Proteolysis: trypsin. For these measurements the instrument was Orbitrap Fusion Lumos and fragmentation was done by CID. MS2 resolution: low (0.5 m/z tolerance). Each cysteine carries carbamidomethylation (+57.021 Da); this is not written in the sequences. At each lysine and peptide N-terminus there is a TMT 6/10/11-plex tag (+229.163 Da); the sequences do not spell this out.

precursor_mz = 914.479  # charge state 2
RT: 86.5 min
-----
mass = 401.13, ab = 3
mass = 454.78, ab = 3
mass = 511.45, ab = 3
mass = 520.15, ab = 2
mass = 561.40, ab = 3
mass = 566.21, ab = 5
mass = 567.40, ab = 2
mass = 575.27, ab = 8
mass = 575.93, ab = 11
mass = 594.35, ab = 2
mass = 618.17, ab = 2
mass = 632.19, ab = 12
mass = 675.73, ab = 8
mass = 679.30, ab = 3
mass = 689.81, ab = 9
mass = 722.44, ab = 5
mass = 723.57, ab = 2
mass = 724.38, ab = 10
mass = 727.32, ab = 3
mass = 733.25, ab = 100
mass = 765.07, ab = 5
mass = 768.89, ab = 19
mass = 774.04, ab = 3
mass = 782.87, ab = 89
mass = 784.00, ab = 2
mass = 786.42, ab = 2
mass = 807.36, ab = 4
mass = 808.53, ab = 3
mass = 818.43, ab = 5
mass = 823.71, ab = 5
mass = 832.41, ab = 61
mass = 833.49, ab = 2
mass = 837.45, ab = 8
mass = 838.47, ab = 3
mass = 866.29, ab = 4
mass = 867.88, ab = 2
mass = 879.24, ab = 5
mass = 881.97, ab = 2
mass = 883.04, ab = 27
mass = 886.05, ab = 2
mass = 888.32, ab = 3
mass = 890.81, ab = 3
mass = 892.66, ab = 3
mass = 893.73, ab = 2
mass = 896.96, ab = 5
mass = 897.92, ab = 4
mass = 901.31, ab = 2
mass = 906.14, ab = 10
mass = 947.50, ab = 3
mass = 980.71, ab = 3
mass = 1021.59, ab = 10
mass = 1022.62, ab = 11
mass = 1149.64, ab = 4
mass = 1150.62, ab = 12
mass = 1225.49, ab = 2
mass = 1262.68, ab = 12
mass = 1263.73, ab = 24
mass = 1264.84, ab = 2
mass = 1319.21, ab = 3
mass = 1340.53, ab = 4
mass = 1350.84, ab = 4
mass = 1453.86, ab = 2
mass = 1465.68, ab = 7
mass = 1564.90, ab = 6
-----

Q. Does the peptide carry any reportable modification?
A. Yes, namely oxidation on M14.

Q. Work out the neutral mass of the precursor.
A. The calculation (m/z − 1.00728) × 2 returns 1826.943 Da.

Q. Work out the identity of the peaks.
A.
679.30 y6
807.36 y7 +Q
594.35 b3 +VQH
722.44 b4 +Q
837.45 b5 +D
1021.59 b7 +AL
1149.64 b8 +Q
1262.68 b9 +I
632.19 b9 2+
733.25 b11 2+ +SD
782.87 b12 2+ +V
832.41 b13 2+ +V
723.57 b4 13C
838.47 b5 13C

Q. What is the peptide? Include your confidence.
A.
1. VQHQDALQISDVVM(ox), probability 0.99